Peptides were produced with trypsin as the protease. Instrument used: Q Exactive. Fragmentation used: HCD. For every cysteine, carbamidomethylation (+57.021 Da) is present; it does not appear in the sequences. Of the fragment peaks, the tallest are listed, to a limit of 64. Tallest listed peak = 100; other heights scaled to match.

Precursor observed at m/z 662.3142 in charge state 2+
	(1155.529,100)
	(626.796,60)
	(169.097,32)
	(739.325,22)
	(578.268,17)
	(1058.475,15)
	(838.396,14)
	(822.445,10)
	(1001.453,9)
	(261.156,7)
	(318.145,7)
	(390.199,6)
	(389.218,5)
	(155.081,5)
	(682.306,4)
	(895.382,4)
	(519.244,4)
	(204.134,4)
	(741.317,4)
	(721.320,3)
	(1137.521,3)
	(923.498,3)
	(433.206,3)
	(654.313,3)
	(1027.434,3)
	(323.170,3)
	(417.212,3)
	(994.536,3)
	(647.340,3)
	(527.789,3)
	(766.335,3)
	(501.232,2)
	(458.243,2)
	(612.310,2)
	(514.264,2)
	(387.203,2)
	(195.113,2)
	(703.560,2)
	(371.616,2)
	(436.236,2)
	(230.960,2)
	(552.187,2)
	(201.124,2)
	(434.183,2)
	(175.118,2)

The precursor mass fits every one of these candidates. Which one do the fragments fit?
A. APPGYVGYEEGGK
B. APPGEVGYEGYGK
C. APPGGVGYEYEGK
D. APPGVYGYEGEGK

A

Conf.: secure
Matched peaks:
ion	m/z
y2	204.134
y3	261.156
y4	390.199
y5	519.244
y6	682.306
y7	739.325
y8	838.396
y9	1001.453
y9++	501.232
y10	1058.475
y11	1155.529
y11++	578.268
y12++	626.796
b2	169.097
b4	323.170
y7-H2O	721.320
y11-H2O	1137.521
internal-PG	155.081
internal-PP	195.113
internal-PGY	318.145
internal-PGYV	417.212
internal-PPGYV	514.264